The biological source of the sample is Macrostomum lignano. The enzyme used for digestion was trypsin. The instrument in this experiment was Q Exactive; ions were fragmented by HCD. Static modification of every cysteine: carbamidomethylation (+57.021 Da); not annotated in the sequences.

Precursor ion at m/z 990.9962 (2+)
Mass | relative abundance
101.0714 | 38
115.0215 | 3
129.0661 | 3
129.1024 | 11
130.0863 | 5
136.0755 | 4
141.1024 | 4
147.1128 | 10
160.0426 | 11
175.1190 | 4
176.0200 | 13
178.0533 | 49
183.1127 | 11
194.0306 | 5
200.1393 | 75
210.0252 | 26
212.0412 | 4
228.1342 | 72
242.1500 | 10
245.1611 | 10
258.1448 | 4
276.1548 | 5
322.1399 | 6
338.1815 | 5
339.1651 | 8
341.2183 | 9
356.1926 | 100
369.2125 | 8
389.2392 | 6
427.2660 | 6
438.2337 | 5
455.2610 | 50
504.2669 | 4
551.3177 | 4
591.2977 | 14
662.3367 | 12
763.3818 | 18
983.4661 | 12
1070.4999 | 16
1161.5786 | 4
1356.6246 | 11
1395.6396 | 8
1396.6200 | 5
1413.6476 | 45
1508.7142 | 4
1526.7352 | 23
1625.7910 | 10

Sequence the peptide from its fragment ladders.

Taking the precursor at m/z 990.9962 with its charge of 2+, we get a neutral mass of 1979.978 Da.

y series (read from the C-terminus; start 19.018, water plus a proton):
y1 147.1128: +128.0950 = K
y2 276.1548: +129.0420 = E
y3 389.2392: +113.0844 = L/I
y4 504.2669: +115.0277 = D
y5 591.2977: +87.0308 = S
y6 662.3367: +71.0390 = A
y7 763.3818: +101.0451 = T
y9 983.4661: +220.0843 = a gap, perhaps G + Y
y10 1070.4999: +87.0338 = S
y? 1356.6246: +286.1247 = a gap of unknown composition
y? 1413.6476: +57.0230 = G
y? 1526.7352: +113.0876 = L/I
y? 1625.7910: +99.0558 = V
From the final y ion to the full peptide (MH+): 355.19 = a gap of unknown composition

Beginning at a proton (1.007), read the b ions from the N-terminus:
b2 228.1342: +227.1269 = a gap, perhaps A + R, or L/I + N, or Q + V
b3 356.1926: +128.0584 = Q
b4 455.2610: +99.0684 = V

Putting the steps together: [227.1269]QVLG[286.1247]S[220.0843]TASDLEK. This is not a full sequence. Leu and Ile weigh the same, so both are written L.

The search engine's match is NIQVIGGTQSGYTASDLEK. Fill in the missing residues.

227.1269 Da is NI, whose residues add up to 227.127.
286.1247 Da is GTQ, whose residues add up to 286.128.
220.0843 Da is GY, whose residues add up to 220.085.
The peptide's calculated mass is 1979.980 Da.

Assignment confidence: very high
Peak annotations: 101.0714 Q immonium, 129.1024 y1-H2O, 130.0863 y1-NH3, 136.0755 Y immonium, 147.1128 y1, 200.1393 a2, 228.1342 b2, 242.1500 internal IQ, 258.1448 y2-H2O, 276.1548 y2, 322.1399 internal GYT, 338.1815 b3-H2O, 339.1651 b3-NH3, 341.2183 internal IQV, 356.1926 b3, 389.2392 y3, 427.2660 a4, 438.2337 b4-NH3, 455.2610 b4, 504.2669 y4, 551.3177 b5-NH3, 591.2977 y5, 662.3367 y6, 763.3818 y7, 983.4661 y9, 1070.4999 y10, 1356.6246 y13, 1395.6396 y14-H2O, 1396.6200 y14-NH3, 1413.6476 y14, 1508.7142 y15-H2O, 1526.7352 y15, 1625.7910 y16